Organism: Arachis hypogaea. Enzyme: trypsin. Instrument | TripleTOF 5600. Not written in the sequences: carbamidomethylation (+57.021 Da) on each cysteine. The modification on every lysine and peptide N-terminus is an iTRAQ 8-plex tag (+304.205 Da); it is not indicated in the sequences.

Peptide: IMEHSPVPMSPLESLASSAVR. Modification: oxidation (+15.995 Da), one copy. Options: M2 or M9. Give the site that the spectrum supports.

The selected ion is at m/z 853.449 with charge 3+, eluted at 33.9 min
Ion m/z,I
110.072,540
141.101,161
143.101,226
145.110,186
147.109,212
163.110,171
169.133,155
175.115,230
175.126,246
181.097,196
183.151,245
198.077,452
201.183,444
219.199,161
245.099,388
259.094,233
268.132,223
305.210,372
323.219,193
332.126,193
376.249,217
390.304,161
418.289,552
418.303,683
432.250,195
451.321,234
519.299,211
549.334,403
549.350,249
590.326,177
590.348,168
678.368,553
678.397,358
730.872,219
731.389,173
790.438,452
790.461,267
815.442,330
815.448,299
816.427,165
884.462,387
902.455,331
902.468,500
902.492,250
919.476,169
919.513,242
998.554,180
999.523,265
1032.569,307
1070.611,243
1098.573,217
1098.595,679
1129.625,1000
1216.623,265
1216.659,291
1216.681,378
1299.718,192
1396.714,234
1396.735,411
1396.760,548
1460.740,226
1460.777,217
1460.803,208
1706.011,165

Agreement with b3 at 678.368, b5 at 902.468 and b7 at 1098.595 is found for M9 but not for M2. The site turns out to be M9: IMEHSPVPM(ox)SPLESLASSAVR.

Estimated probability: 99%
Marked peaks: 110.072 = immonium H, 175.115 = y1, 305.210 = whole tag, 332.126 = int. PM(ox)S, 390.304 = a1, 418.303 = b1, 432.250 = y4, 519.299 = y5, 549.334 = b2, 590.326 = y6, 678.368 = b3, 730.872 = y14++, 790.438 = y8, 815.442 = b4, 884.462 = b5-H2O, 902.455 = y9-NH3, 902.468 = b5, 919.476 = y9, 999.523 = b6, 1032.569 = y10, 1098.573 = b18-H2O++, 1098.595 = b7, 1129.625 = y11, 1216.659 = y12, 1396.735 = y14-CH4SO, 1460.740 = y14